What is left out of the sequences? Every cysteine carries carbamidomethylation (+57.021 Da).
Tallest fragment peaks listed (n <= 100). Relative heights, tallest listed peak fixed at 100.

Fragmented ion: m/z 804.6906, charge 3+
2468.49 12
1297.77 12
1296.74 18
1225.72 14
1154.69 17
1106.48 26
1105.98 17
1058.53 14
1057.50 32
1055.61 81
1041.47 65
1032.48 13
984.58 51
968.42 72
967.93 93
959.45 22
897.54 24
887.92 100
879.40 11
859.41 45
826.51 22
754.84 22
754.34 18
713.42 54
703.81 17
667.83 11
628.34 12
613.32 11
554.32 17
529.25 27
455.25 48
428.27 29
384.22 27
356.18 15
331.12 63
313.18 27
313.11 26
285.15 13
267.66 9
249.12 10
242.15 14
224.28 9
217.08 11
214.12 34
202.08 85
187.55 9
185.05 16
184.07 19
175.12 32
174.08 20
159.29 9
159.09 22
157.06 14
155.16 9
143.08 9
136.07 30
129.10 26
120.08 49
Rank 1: NSEFCGPLTSFDWNEAEPRR
Match probability: 90%
Mods: only the fixed ones
Precursor error: -4.2 ppm
Protein match: WD repeat-containing protein LWD1 (LWD1, Q9LPV9)
Position in protein: 131-150
Precursor neutral mass: 2411.050 Da
Order not shown by the fragments: N1-S2, P7-L8, S10-D12, W13-E15, A16-E17, P18-R19
Interpreted peaks:
y15++	887.92
y16++	967.93
b2+	202.08
y17++	1041.47
b3+	331.12
imm(F)	120.08
y14++	859.41
y1+	175.12
y8+	1057.50
y3+	428.27
y8++	529.25
b3-H2O+	313.11
y18++ iso1	1106.48
imm(W)	159.09
a2+	174.08
b2-H2O+	184.07
y12++	754.34
y18++	1105.98
y11++	703.81
b2-NH3+	185.05
y5+	628.34
y15-NH3++	879.40
internal SE	217.08
Probably co-isolated: AAAVAAVASAIPTVAAVR (2+), giving b2+ 143.08, b3+ 214.12, b4+ 313.18, b5+ 384.22, b6+ 455.25, b7+ 554.32, y7+ 713.42, y9+ 897.54, y10+ 984.58, y11+ 1055.61, y13+ 1225.72, y14+ 1296.74

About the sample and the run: In terms of species, the sample is from Arabidopsis thaliana. Digestion protease: trypsin. The spectra come from Orbitrap Exploris 480, and fragmentation was by HCD.